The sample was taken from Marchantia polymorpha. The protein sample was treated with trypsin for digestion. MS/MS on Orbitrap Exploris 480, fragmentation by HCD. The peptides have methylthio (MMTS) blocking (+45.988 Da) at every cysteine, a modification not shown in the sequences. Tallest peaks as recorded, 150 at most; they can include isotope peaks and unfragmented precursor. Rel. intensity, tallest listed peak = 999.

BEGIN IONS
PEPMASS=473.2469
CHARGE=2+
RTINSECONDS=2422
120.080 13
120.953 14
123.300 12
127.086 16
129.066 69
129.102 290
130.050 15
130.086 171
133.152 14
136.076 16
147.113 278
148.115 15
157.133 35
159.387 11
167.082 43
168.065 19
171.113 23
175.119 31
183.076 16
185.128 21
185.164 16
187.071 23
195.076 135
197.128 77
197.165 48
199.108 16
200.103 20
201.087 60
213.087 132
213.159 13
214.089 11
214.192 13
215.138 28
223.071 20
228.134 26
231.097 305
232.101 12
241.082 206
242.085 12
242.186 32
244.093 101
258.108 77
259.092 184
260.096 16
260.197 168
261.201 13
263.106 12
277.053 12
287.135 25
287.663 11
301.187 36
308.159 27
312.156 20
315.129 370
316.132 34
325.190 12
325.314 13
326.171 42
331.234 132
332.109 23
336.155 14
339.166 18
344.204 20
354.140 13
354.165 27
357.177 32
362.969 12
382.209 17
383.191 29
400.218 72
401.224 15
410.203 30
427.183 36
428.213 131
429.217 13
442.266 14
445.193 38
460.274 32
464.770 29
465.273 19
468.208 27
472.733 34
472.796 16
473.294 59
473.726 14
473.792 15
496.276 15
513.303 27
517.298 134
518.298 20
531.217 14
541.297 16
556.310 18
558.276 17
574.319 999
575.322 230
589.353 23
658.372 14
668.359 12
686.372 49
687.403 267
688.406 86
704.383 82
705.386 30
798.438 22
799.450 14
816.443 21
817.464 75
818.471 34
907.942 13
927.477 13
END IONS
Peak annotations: 574.32 = y6, 315.13 = internal-GGEA, 231.10 = a2, 129.10 = y1-H2O, 147.11 = y1, 687.40 = y7, 575.32 = y6 isotope, 241.08 = b2-H2O, 259.09 = b2, 130.09 = y1-NH3, 260.20 = y2, 517.30 = y5, 331.23 = y3, 244.09 = internal-GGE, 688.41 = y7 isotope, 258.11 = internal-GEA, 201.09 = internal-EA, 157.13 = internal-AI-CO, 316.13 = internal-GGEA isotope, 357.18 = internal-EIGG, 460.27 = y4, 354.17 = b3-H2O, 468.21 = b5-H2O, 228.13 = internal-IGG, 171.11 = internal-IG, 187.07 = internal-GE, 798.44 = y8-H2O, 816.44 = y8, 185.13 = internal-AI, 344.20 = y7 2+, 518.30 = y5 isotope, 556.31 = y6-H2O, 183.08 = internal-EA-H2O, 260.10 = b2 isotope, 148.12 = y1 isotope, 442.27 = y4-H2O, 261.20 = y2 isotope, 242.09 = b2-H2O isotope, 232.10 = a2 isotope, 287.66 = y6 2+
Candidate: EEIGGEAIK
Match confidence: high, 99%
Formula: C40H68N10O16; Theoretical neutral mass: 944.4815 Da; Bond coverage: 8 of 8; Neutral mass: 944.479 Da
Likely also present: KIDESLIK (2+), giving 242.19 = b2, 589.35 = y5, 686.37 = b6, 704.38 = y6, 799.45 = b7, 817.46 = y7